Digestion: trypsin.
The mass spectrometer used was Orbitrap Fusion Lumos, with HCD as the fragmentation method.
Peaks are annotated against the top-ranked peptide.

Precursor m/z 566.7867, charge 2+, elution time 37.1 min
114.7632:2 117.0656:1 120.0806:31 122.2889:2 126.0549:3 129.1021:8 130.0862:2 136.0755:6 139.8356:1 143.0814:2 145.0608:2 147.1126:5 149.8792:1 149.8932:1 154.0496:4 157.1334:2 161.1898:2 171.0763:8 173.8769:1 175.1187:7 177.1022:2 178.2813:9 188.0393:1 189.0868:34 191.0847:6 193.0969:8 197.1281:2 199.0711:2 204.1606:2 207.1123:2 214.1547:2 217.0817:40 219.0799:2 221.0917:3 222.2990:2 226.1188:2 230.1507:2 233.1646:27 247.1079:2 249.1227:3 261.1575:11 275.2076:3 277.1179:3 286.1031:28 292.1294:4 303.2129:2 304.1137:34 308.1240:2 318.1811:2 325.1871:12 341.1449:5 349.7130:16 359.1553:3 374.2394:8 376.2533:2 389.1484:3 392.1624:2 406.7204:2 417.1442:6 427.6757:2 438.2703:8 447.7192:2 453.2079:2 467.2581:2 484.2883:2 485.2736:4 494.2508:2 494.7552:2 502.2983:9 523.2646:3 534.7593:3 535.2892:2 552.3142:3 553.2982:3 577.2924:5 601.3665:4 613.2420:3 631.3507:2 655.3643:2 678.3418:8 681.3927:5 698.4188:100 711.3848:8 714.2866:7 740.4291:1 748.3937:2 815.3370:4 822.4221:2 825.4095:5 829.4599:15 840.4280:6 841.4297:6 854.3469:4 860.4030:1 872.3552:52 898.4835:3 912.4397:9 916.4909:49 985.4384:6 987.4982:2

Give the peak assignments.
147.1126: y1
261.1575: y2
374.2394: y3
502.2983: y4
601.3665: y5
698.4188: y6
349.7130: y6²⁺
829.4599: y7
916.4909: y8
217.0817: b2
304.1137: b3
129.1021: y1-H2O
130.0862: y1-NH3
484.2883: y4-H2O
485.2736: y4-NH3
681.3927: y6-NH3
406.7204: y7-NH3²⁺
898.4835: y8-H2O
199.0711: b2-H2O
286.1031: b3-H2O
417.1442: b4-H2O
189.0868: a2
191.0847: int. SM-CO
197.1281: int. PV
219.0799: int. SM
325.1871: int. PVQ
438.2703: int. PVQL
552.3142: int. PVQLN

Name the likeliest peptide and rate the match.
SESMPVQLNK
Match confidence: high
Competing matches: none in contention